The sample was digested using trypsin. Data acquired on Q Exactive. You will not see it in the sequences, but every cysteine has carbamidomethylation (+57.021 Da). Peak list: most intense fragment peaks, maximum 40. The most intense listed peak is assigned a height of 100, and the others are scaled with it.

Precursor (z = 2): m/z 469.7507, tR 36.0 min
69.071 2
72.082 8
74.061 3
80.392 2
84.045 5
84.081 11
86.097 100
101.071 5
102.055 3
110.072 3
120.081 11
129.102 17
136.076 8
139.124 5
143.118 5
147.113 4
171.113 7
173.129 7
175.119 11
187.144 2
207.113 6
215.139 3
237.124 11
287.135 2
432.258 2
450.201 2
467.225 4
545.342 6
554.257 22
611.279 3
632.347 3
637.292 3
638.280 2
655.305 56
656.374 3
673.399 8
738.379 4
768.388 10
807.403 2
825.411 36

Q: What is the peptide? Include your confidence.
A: LGITSYER
Estimated confidence: high

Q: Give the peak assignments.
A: 74.061 -> immonium T | 84.045 -> immonium E-18 | 86.097 -> immonium L/I | 102.055 -> immonium E | 136.076 -> immonium Y | 143.118 -> a2 | 171.113 -> b2 | 175.119 -> y1 | 187.144 -> int. IT-28 | 215.139 -> int. IT | 287.135 -> y2-17 | 450.201 -> y3-17 | 467.225 -> y3 | 554.257 -> y4 | 637.292 -> y5-18 | 638.280 -> y5-17 | 655.305 -> y5 | 768.388 -> y6 | 807.403 -> y7-18 | 825.411 -> y7

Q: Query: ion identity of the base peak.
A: m/z 86.097 is identified as immonium L/I, representing the immonium ion of leucine or isoleucine.

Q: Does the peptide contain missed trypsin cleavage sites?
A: No.

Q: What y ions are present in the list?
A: y1, y3, y4, y5, y6 and y7.